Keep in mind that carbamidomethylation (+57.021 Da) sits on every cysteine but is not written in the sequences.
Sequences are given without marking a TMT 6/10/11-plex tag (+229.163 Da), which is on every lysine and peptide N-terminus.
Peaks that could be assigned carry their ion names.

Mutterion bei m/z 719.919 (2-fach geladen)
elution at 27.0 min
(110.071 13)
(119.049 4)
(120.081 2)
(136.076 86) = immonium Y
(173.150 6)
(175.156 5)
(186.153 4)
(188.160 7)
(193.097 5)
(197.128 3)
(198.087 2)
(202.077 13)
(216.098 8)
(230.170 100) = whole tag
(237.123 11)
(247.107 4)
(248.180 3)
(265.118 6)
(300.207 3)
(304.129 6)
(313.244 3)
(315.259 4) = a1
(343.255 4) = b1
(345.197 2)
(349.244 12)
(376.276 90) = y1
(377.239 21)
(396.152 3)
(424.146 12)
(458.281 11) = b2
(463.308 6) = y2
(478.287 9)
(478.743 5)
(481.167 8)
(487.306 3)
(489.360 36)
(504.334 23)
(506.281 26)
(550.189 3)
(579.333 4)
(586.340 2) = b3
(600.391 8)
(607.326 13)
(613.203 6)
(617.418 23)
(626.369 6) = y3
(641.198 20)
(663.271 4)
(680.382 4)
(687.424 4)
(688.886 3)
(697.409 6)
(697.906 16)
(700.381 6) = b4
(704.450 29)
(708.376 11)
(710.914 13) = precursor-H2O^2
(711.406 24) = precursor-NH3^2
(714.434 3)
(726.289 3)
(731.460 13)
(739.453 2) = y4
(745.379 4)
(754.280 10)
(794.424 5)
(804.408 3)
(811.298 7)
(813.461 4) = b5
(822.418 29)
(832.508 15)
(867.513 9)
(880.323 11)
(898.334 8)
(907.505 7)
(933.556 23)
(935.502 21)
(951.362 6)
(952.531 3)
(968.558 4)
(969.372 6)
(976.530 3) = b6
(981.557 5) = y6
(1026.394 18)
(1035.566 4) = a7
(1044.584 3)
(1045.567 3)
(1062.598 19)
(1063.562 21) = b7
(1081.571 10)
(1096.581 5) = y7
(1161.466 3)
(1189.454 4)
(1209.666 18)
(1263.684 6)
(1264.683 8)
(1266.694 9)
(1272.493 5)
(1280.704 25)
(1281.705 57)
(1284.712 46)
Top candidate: LDQNIYSK, probability 99%
PTMs: only the fixed ones | Monoisotopic mass: 1437.8233 Da | Share of listed intensity explained: 32% | Bond coverage: 7 of 7 | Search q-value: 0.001 | Neutral mass: 1437.823 Da | Order not fixed by the main ion series: none

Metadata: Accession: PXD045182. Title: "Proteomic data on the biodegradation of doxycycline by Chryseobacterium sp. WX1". Species: Chryseobacterium sp. P567. Sample details: strain: WX1; material: cells; time: 24 h; medium: doxycycline degradation medium. Digestion of the proteins employed trypsin. Mass spectrometer Orbitrap Exploris 480, fragmentation HCD.